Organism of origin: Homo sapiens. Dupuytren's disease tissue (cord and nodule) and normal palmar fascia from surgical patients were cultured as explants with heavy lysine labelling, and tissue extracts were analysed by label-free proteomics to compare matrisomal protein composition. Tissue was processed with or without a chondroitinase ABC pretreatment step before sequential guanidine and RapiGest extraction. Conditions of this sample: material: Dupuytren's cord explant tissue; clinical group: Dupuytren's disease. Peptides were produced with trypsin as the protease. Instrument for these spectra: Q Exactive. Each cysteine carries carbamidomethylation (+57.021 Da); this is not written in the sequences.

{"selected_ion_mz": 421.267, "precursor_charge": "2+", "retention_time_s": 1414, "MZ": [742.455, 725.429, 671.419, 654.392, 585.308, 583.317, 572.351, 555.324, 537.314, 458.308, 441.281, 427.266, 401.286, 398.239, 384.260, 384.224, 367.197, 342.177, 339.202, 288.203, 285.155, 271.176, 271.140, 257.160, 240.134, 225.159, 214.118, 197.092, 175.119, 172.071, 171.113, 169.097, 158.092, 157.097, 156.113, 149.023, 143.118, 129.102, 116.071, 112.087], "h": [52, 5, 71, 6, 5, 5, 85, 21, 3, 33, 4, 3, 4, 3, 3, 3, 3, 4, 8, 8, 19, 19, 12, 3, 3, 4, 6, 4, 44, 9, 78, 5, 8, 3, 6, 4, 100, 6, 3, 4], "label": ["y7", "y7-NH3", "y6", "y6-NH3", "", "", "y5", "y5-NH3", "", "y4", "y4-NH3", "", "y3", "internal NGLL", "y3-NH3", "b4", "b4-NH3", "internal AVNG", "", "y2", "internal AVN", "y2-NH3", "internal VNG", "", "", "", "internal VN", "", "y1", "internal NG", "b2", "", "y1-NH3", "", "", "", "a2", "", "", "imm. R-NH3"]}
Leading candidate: VAVNGLLR (near certain, 99%)
Matched intensity: 91% | Protein: Cartilage intermediate layer protein 2 (CILP2, Q8IUL8) | Residues: 1021-1028 | Precursor neutral mass: 840.519 Da | Order not shown by the fragments: none